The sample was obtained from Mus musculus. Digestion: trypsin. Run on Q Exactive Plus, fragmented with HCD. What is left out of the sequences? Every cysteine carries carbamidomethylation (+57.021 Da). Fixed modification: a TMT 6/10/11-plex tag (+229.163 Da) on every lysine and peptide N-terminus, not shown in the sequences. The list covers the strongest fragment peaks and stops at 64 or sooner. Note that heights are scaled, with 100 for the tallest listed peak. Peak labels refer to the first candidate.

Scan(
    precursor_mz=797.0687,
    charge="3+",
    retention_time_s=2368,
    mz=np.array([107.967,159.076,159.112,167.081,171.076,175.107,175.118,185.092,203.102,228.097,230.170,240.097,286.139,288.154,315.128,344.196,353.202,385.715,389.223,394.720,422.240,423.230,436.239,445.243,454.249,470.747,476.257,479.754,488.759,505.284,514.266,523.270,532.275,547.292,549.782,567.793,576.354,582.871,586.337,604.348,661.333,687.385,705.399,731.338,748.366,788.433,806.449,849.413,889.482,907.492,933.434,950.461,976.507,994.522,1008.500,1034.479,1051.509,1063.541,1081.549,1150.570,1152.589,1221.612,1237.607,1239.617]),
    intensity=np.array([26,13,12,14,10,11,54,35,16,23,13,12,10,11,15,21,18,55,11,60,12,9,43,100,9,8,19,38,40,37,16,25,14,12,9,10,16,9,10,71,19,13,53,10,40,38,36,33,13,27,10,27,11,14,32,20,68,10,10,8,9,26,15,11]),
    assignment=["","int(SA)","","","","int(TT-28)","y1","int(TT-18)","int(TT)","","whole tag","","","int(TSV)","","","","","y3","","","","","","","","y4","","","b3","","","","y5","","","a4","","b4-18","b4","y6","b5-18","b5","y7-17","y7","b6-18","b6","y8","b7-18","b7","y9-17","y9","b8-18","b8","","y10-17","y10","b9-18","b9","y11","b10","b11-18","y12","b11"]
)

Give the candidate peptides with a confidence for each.
STSVTTTSSASVTTTSNASGR(cit)R
Posterior probability: 85%
Close rivals: STSVTTTSSASVTTTSNASGRR(cit), probability 5%

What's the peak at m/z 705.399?
Peak at m/z 705.399, assigned b5: the first 5 residues (STSVT), charge 1+.

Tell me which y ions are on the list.
y1, y3, y4, y5, y6, y7, y8, y9, y10, y11 and y12.

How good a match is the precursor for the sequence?
Calculated m/z 797.0717 implies an error of -3.7 ppm.

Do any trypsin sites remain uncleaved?
The peptide contains none.